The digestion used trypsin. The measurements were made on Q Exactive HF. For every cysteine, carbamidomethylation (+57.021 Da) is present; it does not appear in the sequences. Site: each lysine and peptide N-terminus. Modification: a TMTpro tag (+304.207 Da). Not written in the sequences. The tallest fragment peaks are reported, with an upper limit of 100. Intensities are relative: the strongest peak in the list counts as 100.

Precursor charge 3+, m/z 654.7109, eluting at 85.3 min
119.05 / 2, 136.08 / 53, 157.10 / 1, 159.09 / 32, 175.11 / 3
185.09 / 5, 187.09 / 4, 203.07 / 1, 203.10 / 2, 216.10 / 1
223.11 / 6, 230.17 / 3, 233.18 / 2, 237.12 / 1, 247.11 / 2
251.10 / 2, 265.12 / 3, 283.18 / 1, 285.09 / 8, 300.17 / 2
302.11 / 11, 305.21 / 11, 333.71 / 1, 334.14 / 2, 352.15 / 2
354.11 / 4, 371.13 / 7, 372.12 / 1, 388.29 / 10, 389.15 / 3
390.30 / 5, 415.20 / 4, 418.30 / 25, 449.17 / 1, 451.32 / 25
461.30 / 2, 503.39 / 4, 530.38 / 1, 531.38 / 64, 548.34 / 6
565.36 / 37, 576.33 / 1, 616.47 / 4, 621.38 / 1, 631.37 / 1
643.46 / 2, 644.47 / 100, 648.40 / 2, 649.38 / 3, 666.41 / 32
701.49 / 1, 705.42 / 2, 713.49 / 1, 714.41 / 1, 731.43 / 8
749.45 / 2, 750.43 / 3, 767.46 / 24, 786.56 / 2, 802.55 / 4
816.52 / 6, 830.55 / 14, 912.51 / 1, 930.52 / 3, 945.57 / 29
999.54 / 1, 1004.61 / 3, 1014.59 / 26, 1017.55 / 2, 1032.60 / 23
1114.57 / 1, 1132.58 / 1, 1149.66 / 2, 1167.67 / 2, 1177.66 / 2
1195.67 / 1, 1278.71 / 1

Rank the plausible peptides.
{"LIIWDSYTTNK": "99%"}

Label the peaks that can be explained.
{"136.08": "imm(Y)", "159.09": "imm(W)", "175.11": "int TT-CO", "185.09": "int TT-H2O", "203.07": "int DS", "203.10": "int TT", "216.10": "int TN", "223.11": "int SY-CO", "237.12": "int YT-CO", "247.11": "int YT-H2O", "251.10": "int SY", "265.12": "int YT", "283.18": "y2^2", "300.17": "int IW", "302.11": "int WD", "305.21": "intact tag", "333.71": "y3^2", "334.14": "int SYT-H2O", "352.15": "int SYT", "371.13": "int WDS-H2O", "389.15": "int WDS", "390.30": "a1", "415.20": "int IWD", "418.30": "b1", "451.32": "y1", "503.39": "a2", "531.38": "b2", "548.34": "y2-NH3", "565.36": "y2", "616.47": "a3", "644.47": "b3", "648.40": "y3-H2O", "649.38": "y3-NH3", "666.41": "y3", "749.45": "y4-H2O", "750.43": "y4-NH3", "767.46": "y4", "802.55": "a4", "830.55": "b4", "912.51": "y5-H2O", "930.52": "y5", "945.57": "b5", "999.54": "y6-H2O", "1004.61": "a6", "1014.59": "b6-H2O", "1017.55": "y6", "1032.60": "b6", "1114.57": "y7-H2O", "1132.58": "y7", "1167.67": "a7", "1177.66": "b7-H2O", "1195.67": "b7", "1278.71": "b8-H2O"}

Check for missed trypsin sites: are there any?
Count: 0.

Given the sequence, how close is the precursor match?
m/z calculated: 654.7112. Resulting error: -0.5 ppm.

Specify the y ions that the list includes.
y1, y2, y3, y4, y5, y6 and y7.

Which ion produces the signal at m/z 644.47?
m/z 644.47 is labelled b3, which refers to the first 3 residues (LII), charge 1+.